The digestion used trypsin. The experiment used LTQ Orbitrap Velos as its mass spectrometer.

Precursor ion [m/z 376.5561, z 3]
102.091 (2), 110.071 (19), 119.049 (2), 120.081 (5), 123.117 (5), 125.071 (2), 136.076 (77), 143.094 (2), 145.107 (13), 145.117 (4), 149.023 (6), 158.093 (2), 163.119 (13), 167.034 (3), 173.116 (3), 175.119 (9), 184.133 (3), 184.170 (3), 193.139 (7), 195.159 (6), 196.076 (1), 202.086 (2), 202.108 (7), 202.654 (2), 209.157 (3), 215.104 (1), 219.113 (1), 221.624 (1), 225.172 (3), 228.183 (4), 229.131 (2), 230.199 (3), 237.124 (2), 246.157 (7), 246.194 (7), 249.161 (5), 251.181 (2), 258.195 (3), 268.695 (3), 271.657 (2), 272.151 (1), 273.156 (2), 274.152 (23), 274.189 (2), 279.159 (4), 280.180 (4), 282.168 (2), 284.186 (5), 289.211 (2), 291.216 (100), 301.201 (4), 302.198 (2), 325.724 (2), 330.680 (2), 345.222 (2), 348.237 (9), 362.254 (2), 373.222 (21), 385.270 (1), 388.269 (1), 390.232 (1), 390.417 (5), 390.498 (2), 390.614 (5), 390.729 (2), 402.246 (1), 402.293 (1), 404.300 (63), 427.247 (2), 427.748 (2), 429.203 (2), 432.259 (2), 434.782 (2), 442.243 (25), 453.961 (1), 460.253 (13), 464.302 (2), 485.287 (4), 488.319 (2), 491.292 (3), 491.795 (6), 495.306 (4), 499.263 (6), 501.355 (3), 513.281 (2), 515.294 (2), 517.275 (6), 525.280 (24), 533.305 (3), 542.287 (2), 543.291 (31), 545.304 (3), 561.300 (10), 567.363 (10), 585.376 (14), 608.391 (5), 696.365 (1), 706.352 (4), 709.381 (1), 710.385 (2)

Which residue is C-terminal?
That is lysine (K).

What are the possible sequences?
[+144.1021]-EVSTYIK[+144.1021] - 0.98

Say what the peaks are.
mz,ion
136.076,imm. Y
145.107,intact tag
202.654,y2^2+
246.157,a1
274.152,b1
274.189,y1-NH3
284.186,y3^2+
291.216,y1
373.222,b2
404.300,y2
432.259,a3
442.243,b3-H2O
460.253,b3
533.305,a4
543.291,b4-H2O
561.300,b4
567.363,y3
706.352,b5-H2O